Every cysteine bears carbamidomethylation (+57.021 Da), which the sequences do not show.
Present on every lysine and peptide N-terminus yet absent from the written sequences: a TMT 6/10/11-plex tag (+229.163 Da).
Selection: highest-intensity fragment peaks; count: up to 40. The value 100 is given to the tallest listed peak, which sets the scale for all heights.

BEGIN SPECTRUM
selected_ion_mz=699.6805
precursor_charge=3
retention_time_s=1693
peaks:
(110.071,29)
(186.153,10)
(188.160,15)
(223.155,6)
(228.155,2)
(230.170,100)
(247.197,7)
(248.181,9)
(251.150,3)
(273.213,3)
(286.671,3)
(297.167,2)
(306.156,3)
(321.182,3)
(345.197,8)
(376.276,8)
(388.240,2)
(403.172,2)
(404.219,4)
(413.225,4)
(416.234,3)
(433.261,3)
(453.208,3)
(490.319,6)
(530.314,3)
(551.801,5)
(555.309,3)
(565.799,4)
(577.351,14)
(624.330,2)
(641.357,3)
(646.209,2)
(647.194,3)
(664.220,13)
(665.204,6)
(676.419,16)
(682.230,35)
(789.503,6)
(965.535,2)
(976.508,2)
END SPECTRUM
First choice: DARS(ph)PS(ph)PAHIVSNK
Probability correct: 0.99
Modifications: phosphorylation on S4 and phosphorylation on S6 | Elemental formula: C78[13C]8H145N23[15N]2O31P2 | Monoisotopic mass: 2096.0223 Da | Bond coverage: 8 of 13 | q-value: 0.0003 | Source protein: Transcription factor 7-like 2 (TCF7L2, Q9NQB0) | Position in protein: 174-187 | Protein's organism: Homo sapiens
Assigned peaks: 230.170 intact tag; 110.071 imm(H); 676.419 y4; 577.351 y3; 345.197 b1; 376.276 y1; 789.503 y5; 490.319 y2; 306.156 int. PAH; 641.357 b4-H3PO4; 555.309 b3-NH3; 416.234 b2; 286.671 b3²⁺; 321.182 b4-H3PO4²⁺; 453.208 b6-H3PO4²⁺; 388.240 a2

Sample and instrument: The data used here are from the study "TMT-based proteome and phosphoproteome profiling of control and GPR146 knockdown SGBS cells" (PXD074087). The material is from Homo sapiens. Conditions of this sample: strain: SGBS; material: preadipocyte cells; extract: TiO2-enriched phosphopeptides; multiplexed conditions: control and GPR146 knockdown, 3 replicates each. Protease used: trypsin. Acquired on Orbitrap Fusion Lumos with HCD.